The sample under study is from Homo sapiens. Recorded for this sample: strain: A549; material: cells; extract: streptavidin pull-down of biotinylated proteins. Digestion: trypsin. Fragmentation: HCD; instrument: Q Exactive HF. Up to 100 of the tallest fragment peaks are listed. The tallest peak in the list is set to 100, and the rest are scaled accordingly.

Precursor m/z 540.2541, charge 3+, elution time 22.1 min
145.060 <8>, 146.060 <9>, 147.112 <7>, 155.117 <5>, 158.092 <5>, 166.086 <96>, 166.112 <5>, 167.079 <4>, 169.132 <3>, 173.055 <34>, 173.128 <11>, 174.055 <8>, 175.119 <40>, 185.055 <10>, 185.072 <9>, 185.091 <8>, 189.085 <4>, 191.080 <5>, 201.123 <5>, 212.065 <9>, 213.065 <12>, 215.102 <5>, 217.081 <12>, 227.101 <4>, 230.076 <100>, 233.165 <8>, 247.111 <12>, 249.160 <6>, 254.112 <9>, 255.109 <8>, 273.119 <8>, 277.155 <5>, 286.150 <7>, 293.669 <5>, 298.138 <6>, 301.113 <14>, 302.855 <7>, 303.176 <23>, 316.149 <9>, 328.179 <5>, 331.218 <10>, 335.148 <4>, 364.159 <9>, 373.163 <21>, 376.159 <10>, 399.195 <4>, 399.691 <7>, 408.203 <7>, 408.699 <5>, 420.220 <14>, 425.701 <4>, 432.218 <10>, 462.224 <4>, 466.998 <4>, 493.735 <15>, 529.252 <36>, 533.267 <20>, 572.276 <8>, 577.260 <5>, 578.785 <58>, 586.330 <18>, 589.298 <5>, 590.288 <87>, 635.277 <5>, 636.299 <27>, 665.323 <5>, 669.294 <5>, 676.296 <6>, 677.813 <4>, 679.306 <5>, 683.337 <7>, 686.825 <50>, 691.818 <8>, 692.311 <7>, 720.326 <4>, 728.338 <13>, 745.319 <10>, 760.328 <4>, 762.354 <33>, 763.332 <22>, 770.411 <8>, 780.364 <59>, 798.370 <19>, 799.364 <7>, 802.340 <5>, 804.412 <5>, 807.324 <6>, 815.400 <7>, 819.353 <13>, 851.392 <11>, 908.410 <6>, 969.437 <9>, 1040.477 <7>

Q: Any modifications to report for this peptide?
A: Yes. Mods: oxidation on M2.

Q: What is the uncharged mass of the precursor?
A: Neutral mass = 3 × (m/z − 1.00728) = 1617.740 Da.

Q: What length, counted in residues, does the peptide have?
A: 14 amino acid residues.

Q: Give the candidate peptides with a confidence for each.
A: VM[+15.9949]TDVAGNPEEERR
Reliability: 99%

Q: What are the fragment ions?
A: 158.092 y1-NH3 | 166.112 y2++ | 175.119 y1 | 247.111 b2 | 286.150 y4-H2O++ | 298.138 internal-TDV-H2O | 316.149 internal-TDV | 331.218 y2 | 399.195 y6-H2O++ | 399.691 y6-NH3++ | 408.203 y6++ | 493.735 y8++ | 529.252 y9++ | 572.276 y4-NH3 | 578.785 y10++ | 589.298 y4 | 636.299 y11++ | 677.813 y12-H2O++ | 686.825 y12++ | 798.370 y6-NH3 | 815.400 y6 | 969.437 y8-NH3 | 1040.477 y9-NH3

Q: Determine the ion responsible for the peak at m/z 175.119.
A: You are looking at y1 at m/z 175.119, which corresponds to the last residue (R), charge 1+.

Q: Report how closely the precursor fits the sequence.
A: theoretical_mz=540.2545; error=-0.7 ppm.

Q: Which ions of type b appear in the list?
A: b2.